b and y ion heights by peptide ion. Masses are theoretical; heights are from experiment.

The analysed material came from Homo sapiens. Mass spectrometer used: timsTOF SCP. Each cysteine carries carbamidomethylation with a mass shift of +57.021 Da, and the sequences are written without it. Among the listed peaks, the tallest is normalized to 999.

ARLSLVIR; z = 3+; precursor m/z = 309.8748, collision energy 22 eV
288.203|458 [y2];
387.271|931 [y3];
428.262|586 [b4];
541.346|999 [b5];
587.388|466 [y5]

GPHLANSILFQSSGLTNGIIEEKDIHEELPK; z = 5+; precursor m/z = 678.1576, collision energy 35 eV
376.701|443 [y6++];
476.262|999 [b5];
525.790|633 [b10++];
590.305|549 [b6];
677.337|619 [b7];
740.388|781 [y12++];
790.421|436 [b8];
882.462|429 [y15++];
903.505|506 [b9];
980.505|415 [y8];
1018.039|999 [y18++];
1108.600|232 [y9]

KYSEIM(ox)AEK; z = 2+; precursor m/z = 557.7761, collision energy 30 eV
292.166|543 [b2];
347.193|508 [y3];
494.228|952 [y4];
508.240|432 [b4];
607.312|999 [y5];
621.324|614 [b5];
736.355|532 [y6];
768.360|53 [b6];
823.387|485 [y7];
839.397|555 [b7];
968.439|333 [b8];
986.450|742 [y8]

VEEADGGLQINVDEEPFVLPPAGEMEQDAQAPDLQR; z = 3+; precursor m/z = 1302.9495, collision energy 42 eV
303.178|999 [y2];
601.246|503 [b6];
628.341|617 [y5];
699.378|788 [y6];
701.325|390 [y12++];
771.352|926 [b8];
898.474|544 [y8];
899.411|292 [b9];
926.928|828 [y17++];
983.470|252 [y18++];
1012.495|772 [b10];
1033.005|284 [y19++];
1126.537|73 [b11];
1141.560|625 [y10];
1155.065|333 [y21++];
1219.586|731 [y22++]

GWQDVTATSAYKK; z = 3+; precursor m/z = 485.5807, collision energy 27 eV
244.108|259 [b2];
275.208|171 [y2];
298.674|442 [y5++];
349.198|373 [y6++];
372.167|276 [b3];
384.716|57 [y7++];
435.240|328 [y8++];
438.271|247 [y3];
484.774|354 [y9++];
487.194|250 [b4];
509.308|321 [y4];
542.288|583 [y10++];
586.262|48 [b5];
596.340|304 [y5];
606.317|480 [y11++];
687.310|262 [b6];
697.388|999 [y6];
758.347|119 [b7];
768.425|623 [y7];
869.473|761 [y8];
968.541|338 [y9];
1083.568|183 [y10]

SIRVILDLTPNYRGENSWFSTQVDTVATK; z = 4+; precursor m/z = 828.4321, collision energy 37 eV
319.198|836 [y3];
418.266|779 [y4];
456.293|999 [b4];
506.314|623 [b9++];
634.341|567 [y6];
693.393|64 [b12++];
733.409|872 [y7];
797.488|319 [b7];
861.468|631 [y8];
864.476|588 [b15++];
910.572|553 [b8];
921.497|595 [b16++];
962.515|708 [y9];
965.013|751 [b17++];
1011.620|468 [b9];
1049.547|638 [y10];
1058.053|283 [b18++];
1131.587|737 [b19++];
1150.551|411 [y20++];
1175.103|369 [b20++];
1196.616|425 [y11]

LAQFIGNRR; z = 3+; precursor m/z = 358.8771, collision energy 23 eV
331.220|438 [y2];
381.722|808 [y6++];
445.751|820 [y7++];
460.255|308 [b4];
481.270|999 [y8++];
502.284|592 [y4];
573.340|475 [b5];
615.369|574 [y5];
762.437|358 [y6]

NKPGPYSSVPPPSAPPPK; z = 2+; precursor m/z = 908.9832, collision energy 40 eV
341.218|851 [y3];
438.271|731 [y4];
509.308|999 [y5];
887.499|537 [y9];
930.468|666 [b9]